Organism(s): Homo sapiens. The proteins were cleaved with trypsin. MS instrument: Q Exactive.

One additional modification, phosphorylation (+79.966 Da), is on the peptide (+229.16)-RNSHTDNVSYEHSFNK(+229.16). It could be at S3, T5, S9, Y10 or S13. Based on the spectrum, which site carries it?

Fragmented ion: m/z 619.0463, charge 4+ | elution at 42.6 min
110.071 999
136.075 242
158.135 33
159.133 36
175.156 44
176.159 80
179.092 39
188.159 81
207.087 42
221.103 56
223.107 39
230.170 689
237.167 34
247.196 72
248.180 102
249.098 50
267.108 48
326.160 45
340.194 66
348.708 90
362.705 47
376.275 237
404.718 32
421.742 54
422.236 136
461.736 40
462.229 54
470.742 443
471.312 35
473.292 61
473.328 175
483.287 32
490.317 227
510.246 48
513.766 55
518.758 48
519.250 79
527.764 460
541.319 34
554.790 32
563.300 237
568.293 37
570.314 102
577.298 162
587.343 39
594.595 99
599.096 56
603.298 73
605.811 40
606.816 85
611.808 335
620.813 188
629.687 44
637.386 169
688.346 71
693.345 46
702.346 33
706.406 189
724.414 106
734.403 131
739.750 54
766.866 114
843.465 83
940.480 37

The site of modification is S13; the peptide is (+229.16)-RNSHTDNVSYEHS(+79.97)FNK(+229.16). What is seen for b10^2 at 702.346 and b11^2 at 766.866 fits S13 and does not fit Y10. The modification must be on S13, not on S9, to fit b9^2 at 620.813, b10^2 at 702.346 and b11^2 at 766.866. Placement on S13 fits b6^2 at 470.742, b7^2 at 527.764 and b11^2 at 766.866; placement on T5 does not.

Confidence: 0.99
Identified fragments: y1 +K(+229.16) = 376.275, y2 +N = 490.317, y3 +F = 637.386, b3 +(+229.16)-RNS = 587.343, b4^2 +H = 362.705, b6 +TD = 940.480, b6^2 = 470.742, b7^2 +N = 527.764, b8^2 +V = 577.298, b9^2 +S = 620.813, b10^2 +Y = 702.346, b11^2 +E = 766.866, y2-NH3 = 473.292, y5-H3PO4 = 843.465, y5-H3PO4^2 = 422.236, b2-NH3 = 483.287, b3-NH3 = 570.314, b5-NH3^2 = 404.718, b6-H2O^2 = 461.736, b6-NH3^2 = 462.229, b7-H2O^2 = 518.758, b7-NH3^2 = 519.250, b8-H2O^2 = 568.293, b9-H2O^2 = 611.808, b10-H2O^2 = 693.345, int(EH-H2O) = 249.098, int(EH) = 267.108, immonium H = 110.071, immonium Y = 136.075, intact tag = 230.170